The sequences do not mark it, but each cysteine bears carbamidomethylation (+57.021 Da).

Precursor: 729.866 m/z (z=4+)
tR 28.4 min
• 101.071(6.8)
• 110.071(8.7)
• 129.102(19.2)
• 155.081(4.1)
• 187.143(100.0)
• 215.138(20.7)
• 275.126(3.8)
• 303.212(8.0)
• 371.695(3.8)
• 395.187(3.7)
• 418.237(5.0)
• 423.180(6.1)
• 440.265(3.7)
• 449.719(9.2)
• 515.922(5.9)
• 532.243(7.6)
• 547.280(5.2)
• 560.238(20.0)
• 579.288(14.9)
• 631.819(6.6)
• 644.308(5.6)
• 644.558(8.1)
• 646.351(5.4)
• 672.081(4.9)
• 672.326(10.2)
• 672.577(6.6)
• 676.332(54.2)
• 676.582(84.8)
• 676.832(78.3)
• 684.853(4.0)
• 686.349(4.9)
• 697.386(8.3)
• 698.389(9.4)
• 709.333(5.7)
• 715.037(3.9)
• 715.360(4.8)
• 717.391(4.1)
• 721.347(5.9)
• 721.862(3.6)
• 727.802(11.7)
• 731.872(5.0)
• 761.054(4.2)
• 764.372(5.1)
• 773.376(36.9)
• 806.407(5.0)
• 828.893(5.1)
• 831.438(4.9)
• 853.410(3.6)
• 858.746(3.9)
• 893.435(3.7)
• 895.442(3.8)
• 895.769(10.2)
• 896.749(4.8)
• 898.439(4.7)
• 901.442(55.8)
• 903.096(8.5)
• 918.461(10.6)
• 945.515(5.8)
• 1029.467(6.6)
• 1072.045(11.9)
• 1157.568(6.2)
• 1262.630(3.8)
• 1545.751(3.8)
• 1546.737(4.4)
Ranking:
- TLPGMHHPIQMKPADSEKSNAVEDRK (90%)
Modifications: none; Elemental formula: C123H202N38O40S2; Monoisotopic mass: 2915.4382 Da; Share of listed intensity explained: 74%; Source protein: CUGBP Elav-like family member 2 (CELF2, O95319); Position in protein: 108-133; Neutral mass: 2915.435 Da; Order not shown by the fragments: T1-L2, P3-M5, P8-K12, P13-D15, S16-K18, R25-K26
Labelled peaks:
• 101.071(6.8) "Imm-Q"
• 110.071(8.7) "Imm-H"
• 129.102(19.2) "y1-H2O"
• 155.081(4.1) "int. PG"
• 187.143(100.0) "a2"
• 215.138(20.7) "b2"
• 275.126(3.8) "int. HH"
• 303.212(8.0) "y2"
• 371.695(3.8) "?"
• 395.187(3.7) "?"
• 418.237(5.0) "y3"
• 423.180(6.1) "int. PGMH"
• 440.265(3.7) "?"
• 449.719(9.2) "?"
• 515.922(5.9) "y14+++"
• 532.243(7.6) "?"
• 547.280(5.2) "y4"
• 560.238(20.0) "int. PGMHH"
• 579.288(14.9) "?"
• 631.819(6.6) "y11++"
• 644.308(5.6) "?"
• 644.558(8.1) "?"
• 646.351(5.4) "y5"
• 672.081(4.9) "?"
• 672.326(10.2) "?"
• 672.577(6.6) "?"
• 676.332(54.2) "y24++++"
• 676.582(84.8) "y24++++ iso1"
• 676.832(78.3) "y24++++ iso2"
• 684.853(4.0) "?"
• 686.349(4.9) "b12++"
• 697.386(8.3) "?"
• 698.389(9.4) "?"
• 709.333(5.7) "?"
• 715.037(3.9) "y19+++"
• 715.360(4.8) "?"
• 717.391(4.1) "y6"
• 721.347(5.9) "?"
• 721.862(3.6) "?"
• 727.802(11.7) "?"
• 731.872(5.0) "?"
• 761.054(4.2) "?"
• 764.372(5.1) "y14-H2O++"
• 773.376(36.9) "y14++"
• 806.407(5.0) "y21+++"
• 828.893(5.1) "?"
• 831.438(4.9) "y7"
• 853.410(3.6) "b8-H2O"
• 858.746(3.9) "?"
• 893.435(3.7) "?"
• 895.442(3.8) "?"
• 895.769(10.2) "?"
• 896.749(4.8) "?"
• 898.439(4.7) "?"
• 901.442(55.8) "y24+++"
• 903.096(8.5) "?"
• 918.461(10.6) "y8"
• 945.515(5.8) "?"
• 1029.467(6.6) "?"
• 1072.045(11.9) "y19++"
• 1157.568(6.2) "?"
• 1262.630(3.8) "y11"
• 1545.751(3.8) "y14"
• 1546.737(4.4) "?"

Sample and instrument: Source organism: Homo sapiens. Experimental condition: extract: whole proteome; method: triplex SILAC (light/medium/heavy), basic reversed-phase fractionation, Q Exactive; silac mix: light lenalidomide 1 uM, medium lenalidomide 10 uM, heavy DMSO; fraction: 07. For digestion, trypsin was used. The method of fragmentation was HCD.